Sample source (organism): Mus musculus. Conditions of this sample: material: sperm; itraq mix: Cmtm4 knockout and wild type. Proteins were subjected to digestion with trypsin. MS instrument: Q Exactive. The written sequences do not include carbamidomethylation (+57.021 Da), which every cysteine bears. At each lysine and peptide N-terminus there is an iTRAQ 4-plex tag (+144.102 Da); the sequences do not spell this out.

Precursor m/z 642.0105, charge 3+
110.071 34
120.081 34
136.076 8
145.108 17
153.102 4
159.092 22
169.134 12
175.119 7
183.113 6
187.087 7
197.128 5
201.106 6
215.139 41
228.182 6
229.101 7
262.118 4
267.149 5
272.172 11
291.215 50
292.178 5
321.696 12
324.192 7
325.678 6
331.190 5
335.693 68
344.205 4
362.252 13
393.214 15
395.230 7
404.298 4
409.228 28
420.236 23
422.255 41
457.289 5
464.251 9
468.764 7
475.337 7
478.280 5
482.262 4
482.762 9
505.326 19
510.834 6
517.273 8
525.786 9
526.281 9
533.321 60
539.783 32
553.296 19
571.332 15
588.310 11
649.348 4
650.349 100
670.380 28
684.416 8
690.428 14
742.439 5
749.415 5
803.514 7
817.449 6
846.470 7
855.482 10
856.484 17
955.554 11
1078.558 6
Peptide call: FAGLHFFNPVPMMK - 0.99
Elemental formula: C87[13C]6H138N20[15N]2O18S2 | Share of listed intensity explained: 65% | Backbone bonds with an ion: 12 of 13 | Protein: Hydroxyacyl-coenzyme A dehydrogenase, mitochondrial (Hadh, Q61425) | Residues: 166-179 | Organism: Mus musculus | Precursor neutral mass: 1923.010 Da | Residues whose order the peaks leave open: A2-G3
Matched peaks: [(650.35, "y4"), (335.69, "b5^2+"), (533.32, "b4"), (291.22, "y1"), (422.26, "y2"), (110.07, "immonium H"), (120.08, "immonium F"), (539.78, "b8^2+"), (670.38, "b5"), (409.23, "b6^2+"), (420.24, "b3"), (505.33, "a4"), (553.30, "y3"), (145.11, "cleaved tag"), (169.13, "internal PV-28"), (588.31, "b9^2+"), (482.76, "b7^2+"), (846.47, "y6"), (229.10, "internal PM"), (817.45, "b6"), (201.11, "internal PM-28"), (1078.56, "b8"), (325.68, "y4^2+"), (749.42, "y5"), (197.13, "internal PV"), (292.18, "b1"), (262.12, "internal FN")]